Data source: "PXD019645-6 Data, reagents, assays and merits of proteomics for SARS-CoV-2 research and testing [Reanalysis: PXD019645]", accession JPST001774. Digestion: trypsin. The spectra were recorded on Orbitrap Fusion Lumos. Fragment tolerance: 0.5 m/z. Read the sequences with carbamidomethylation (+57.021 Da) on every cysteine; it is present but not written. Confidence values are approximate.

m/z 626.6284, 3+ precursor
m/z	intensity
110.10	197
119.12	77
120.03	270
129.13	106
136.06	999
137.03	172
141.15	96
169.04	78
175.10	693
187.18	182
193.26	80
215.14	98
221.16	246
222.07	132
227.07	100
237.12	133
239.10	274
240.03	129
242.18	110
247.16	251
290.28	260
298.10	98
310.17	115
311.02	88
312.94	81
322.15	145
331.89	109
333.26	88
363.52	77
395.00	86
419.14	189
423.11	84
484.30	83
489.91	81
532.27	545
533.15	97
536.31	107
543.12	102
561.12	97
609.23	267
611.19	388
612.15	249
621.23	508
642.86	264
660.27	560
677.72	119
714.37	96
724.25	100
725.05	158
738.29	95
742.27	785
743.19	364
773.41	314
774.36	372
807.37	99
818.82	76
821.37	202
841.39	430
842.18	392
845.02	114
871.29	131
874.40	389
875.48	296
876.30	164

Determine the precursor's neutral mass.
Taking the proton mass 1.00728 off the m/z and then multiplying by 3 gives 1876.863 Da.

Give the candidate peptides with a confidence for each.
  THAADDMVYTLQLEDR, probability 0.99

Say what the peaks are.
- immonium H, 110.10
- b2^2, 120.03
- immonium Y, 136.06
- y1, 175.10
- b2, 239.10
- b3, 310.17
- y3, 419.14
- y4, 532.27
- y4 13C, 533.15
- b6, 611.19
- y5, 660.27
- b7-H2O, 724.25
- b7, 742.27
- b7 13C, 743.19
- y6, 773.41
- b8, 841.39
- y7, 874.40

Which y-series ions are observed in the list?
y1, y3, y4, y5, y6 and y7.

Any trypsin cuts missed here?
No.

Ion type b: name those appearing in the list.
b2, b3, b6, b7 and b8.

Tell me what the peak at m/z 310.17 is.
That peak, m/z 310.17, is b3: the first 3 residues (THA), charge 1+.